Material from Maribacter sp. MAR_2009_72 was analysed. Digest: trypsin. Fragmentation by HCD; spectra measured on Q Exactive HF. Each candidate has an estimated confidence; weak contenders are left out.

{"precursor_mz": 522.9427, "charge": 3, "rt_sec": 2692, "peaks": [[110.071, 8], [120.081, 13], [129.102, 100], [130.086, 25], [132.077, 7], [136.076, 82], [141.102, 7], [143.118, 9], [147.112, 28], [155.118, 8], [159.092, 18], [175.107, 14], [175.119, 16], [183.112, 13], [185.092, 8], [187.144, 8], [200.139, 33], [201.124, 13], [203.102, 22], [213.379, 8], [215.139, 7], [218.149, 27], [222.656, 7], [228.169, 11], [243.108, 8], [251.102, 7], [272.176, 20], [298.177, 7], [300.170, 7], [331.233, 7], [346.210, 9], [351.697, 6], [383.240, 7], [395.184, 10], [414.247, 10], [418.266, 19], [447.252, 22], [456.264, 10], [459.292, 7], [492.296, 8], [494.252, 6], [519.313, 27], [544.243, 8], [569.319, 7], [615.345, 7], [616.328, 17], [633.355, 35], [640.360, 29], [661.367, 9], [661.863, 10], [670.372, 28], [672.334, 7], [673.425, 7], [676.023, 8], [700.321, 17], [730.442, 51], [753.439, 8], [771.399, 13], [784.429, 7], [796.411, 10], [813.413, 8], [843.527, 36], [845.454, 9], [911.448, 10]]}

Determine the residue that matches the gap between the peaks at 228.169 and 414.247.
Gap: 186.078 | Match: tryptophan (W) | Residue mass: 186.079

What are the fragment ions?
129.102 = y1-H2O; 130.086 = y1-NH3; 136.076 = imm(Y); 147.112 = y1; 159.092 = imm(W); 200.139 = y2-H2O; 201.124 = y2-NH3; 218.149 = y2; 228.169 = b2; 331.233 = y3; 414.247 = b3; 418.266 = y4; 519.313 = y5; 544.243 = internal-WIED; 615.345 = y6-H2O; 616.328 = y6-NH3; 633.355 = y6; 771.399 = b6; 796.411 = y7; 911.448 = y8

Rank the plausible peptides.
VKWIEDYNTSIAK (prob. 99%)

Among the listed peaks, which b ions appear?
b2, b3 and b6.

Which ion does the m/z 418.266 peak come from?
The signal at m/z 418.266 is annotated y4: the last 4 residues (SIAK), charge 1+.

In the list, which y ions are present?
y1, y2, y3, y4, y5, y6, y7 and y8.

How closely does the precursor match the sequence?
The calculated value is m/z 522.9436, and the resulting error is -1.7 ppm.